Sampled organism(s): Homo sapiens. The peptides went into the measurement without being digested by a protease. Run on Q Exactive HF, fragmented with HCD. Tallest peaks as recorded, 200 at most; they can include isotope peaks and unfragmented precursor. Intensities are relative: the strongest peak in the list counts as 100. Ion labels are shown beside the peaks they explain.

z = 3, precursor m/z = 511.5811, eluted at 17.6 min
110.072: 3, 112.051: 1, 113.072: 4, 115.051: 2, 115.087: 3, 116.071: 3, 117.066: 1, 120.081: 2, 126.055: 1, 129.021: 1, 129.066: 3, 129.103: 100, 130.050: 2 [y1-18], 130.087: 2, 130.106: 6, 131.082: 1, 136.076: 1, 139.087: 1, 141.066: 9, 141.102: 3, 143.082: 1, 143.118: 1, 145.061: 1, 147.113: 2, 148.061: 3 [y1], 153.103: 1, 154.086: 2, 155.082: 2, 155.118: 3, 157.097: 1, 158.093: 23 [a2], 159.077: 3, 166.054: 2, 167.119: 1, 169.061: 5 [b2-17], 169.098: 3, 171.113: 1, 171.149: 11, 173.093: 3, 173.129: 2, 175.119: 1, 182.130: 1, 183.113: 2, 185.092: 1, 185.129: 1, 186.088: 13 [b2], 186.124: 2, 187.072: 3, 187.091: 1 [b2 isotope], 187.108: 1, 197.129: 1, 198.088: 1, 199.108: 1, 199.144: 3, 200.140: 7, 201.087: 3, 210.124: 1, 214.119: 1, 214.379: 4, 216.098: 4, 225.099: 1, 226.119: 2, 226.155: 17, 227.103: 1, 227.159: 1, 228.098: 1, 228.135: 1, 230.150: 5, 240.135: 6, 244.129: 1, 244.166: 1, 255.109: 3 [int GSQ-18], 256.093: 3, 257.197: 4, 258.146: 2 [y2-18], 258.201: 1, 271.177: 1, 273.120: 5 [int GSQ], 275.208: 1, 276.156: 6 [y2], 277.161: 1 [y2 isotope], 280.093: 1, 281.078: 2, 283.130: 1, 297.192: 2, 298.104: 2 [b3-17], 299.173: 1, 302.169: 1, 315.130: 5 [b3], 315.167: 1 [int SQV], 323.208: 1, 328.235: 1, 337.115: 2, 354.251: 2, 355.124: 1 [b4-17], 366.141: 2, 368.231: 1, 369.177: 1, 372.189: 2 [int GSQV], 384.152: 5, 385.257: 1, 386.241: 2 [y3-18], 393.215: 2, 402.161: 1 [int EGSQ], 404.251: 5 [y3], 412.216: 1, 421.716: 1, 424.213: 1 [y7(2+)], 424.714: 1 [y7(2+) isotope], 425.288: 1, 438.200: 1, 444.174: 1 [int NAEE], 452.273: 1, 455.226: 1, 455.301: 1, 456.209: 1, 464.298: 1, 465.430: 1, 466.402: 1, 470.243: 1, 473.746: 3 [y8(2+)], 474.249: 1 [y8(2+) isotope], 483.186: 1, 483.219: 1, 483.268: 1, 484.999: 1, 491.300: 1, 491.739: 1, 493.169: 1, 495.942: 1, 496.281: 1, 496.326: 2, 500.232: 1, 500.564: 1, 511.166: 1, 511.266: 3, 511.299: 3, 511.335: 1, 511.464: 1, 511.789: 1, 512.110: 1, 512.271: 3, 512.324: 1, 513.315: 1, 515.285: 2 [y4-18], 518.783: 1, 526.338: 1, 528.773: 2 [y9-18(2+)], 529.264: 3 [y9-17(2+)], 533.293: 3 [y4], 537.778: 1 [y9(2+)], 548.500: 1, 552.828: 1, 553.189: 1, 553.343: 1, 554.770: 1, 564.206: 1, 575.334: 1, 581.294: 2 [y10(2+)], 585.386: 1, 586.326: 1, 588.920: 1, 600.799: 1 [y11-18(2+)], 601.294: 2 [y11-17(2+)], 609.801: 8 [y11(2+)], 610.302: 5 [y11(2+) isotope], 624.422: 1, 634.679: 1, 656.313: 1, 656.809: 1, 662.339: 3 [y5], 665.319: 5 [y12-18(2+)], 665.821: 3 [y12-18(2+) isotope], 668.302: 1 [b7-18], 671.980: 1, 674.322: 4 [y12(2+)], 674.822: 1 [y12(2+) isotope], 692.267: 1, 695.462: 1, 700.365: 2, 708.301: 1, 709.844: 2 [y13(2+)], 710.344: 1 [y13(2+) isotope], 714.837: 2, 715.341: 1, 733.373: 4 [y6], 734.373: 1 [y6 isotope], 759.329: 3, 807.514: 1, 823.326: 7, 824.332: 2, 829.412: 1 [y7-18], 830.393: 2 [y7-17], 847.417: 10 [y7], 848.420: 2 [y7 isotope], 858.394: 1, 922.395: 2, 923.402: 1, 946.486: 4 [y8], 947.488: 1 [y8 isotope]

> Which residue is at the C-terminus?
That is glutamate (E).

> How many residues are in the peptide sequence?
Its length is 14 residues.

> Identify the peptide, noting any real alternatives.
NAEGSQVNAEEKKE
Confidence: confident, 99%

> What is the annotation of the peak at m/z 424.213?
mz=424.213; ion=y7(2+); description=the last 7 residues (NAEEKKE), charge 2+